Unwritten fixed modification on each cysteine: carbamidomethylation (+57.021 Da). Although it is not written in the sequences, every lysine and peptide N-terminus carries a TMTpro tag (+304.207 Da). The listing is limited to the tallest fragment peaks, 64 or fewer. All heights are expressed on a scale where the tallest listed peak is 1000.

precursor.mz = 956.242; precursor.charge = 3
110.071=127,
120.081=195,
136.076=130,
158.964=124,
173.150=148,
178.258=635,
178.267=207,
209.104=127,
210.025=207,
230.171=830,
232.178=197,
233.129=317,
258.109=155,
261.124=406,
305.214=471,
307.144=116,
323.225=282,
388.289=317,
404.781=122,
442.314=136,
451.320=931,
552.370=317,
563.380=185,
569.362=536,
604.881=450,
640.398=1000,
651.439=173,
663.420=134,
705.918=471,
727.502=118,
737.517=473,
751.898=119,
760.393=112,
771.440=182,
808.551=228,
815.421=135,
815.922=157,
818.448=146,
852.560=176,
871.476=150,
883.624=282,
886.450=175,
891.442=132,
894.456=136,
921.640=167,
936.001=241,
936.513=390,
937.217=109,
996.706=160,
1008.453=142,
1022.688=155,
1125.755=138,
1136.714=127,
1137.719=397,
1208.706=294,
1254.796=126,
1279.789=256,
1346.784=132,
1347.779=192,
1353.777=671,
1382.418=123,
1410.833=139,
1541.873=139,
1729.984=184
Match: KAITDAAMMAEELKK
Confidence: highly likely, 90%
PTMs: only the fixed ones
Elemental formula: C102[13C]28H224N22[15N]8O35S2
Explained intensity: 50%
Precursor neutral mass: 2865.704 Da
Order not shown by the fragments: none
Peak identities: 640.398 b7++, 451.320 y1, 569.362 b5++, 737.517 b1, 305.214 intact tag, 705.918 b8++, 604.881 b6++, 1137.719 b5, 1208.706 b14++, 883.624 y2, 1279.789 b7, 936.001 b12++, 808.551 b2, 563.380 y4++, 1729.984 y10, 771.440 b9++, 921.640 b3, 996.706 y3, 258.109 internal DAA, 1022.688 b4, 871.476 b11++, 1541.873 b9, 1410.833 b8, 1125.755 y4, 442.314 y2++, 663.420 y6++, 1254.796 y5, 404.781 b2++

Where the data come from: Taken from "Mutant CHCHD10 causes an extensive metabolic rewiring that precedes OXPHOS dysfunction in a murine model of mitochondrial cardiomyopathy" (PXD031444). The specimen is from Mus musculus. Experimental condition: material: heart. Protease: trypsin. The peptide ions were fragmented by HCD; the mass spectrometer was Orbitrap Fusion Lumos.